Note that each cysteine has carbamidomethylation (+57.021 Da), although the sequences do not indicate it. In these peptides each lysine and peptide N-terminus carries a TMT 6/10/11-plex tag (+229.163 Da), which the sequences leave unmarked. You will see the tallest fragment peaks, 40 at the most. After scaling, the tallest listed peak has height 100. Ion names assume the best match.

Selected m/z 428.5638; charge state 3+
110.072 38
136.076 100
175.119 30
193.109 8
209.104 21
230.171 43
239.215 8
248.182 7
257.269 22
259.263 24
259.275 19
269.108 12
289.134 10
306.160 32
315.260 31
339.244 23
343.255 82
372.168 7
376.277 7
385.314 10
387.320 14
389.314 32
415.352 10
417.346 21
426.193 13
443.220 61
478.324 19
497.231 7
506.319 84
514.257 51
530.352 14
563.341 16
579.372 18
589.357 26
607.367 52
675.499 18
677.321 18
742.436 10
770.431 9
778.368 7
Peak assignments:
110.07,Imm-H
136.08,Imm-Y
175.12,y1
209.10,internal-AH
230.17,cleaved tag
269.11,internal-HM
289.13,y2-NH3
306.16,y2
315.26,a1
343.26,b1
372.17,internal-YAH
426.19,y3-NH3
443.22,y3
478.32,a2
497.23,y4-NH3
506.32,b2
514.26,y4
579.37,a3
589.36,b3-H2O
607.37,b3
677.32,y5
742.44,a4
770.43,b4
778.37,y6
Candidates:
* LYTYAHMR | 0.99
Matched intensity: 76%; Protein: Oligopeptidase PepF (pepF, O31605); Position in protein: 140-147; Measured neutral mass: 1282.670 Da

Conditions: The sample originates from Bacillus subtilis PY79. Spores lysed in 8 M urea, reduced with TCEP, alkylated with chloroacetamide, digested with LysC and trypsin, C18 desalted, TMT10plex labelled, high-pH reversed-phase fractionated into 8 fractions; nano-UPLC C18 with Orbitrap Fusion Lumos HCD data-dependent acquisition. Sample details: strain: PY79; material: mature spores; extract: high pH reversed-phase peptide fraction; fraction: 5. Proteolysis was carried out with trypsin.